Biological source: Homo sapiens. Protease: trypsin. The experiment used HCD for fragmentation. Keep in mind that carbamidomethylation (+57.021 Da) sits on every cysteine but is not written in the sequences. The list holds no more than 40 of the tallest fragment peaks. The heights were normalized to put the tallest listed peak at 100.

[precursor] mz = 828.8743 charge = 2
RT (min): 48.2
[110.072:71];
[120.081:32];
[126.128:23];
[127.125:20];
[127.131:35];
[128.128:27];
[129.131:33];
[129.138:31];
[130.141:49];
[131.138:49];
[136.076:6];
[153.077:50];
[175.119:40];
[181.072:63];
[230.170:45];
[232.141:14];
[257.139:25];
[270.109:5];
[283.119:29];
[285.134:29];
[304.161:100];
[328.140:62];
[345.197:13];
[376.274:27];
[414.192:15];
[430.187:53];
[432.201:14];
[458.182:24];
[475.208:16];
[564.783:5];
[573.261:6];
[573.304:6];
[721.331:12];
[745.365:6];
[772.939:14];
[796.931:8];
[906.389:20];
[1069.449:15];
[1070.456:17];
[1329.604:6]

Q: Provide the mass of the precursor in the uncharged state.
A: M = (m/z − 1.00728) × 2 = 1655.734 Da.

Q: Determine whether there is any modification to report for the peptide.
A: Yes. Modification entry: carbamylation on the N-terminus.

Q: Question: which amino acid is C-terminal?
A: It is arginine (R).

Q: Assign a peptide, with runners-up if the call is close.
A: [+43.0058]-HFFLYGEFPGDER [99%]

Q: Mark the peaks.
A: imm. H (110.072), imm. F (120.081), imm. Y (136.076), a1 (153.077), y1 (175.119), b1 (181.072), internal-PGD (270.109), y2 (304.161), b2 (328.140), b3 (475.208), y5 (573.261), y8 (906.389), y9 (1069.449), y9 M+1 (1070.456), y11 (1329.604)

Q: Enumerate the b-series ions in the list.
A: b1, b2 and b3.

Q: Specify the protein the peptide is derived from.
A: DNA repair protein XRCC1 (XRCC1, P18887), residues 547 to 559.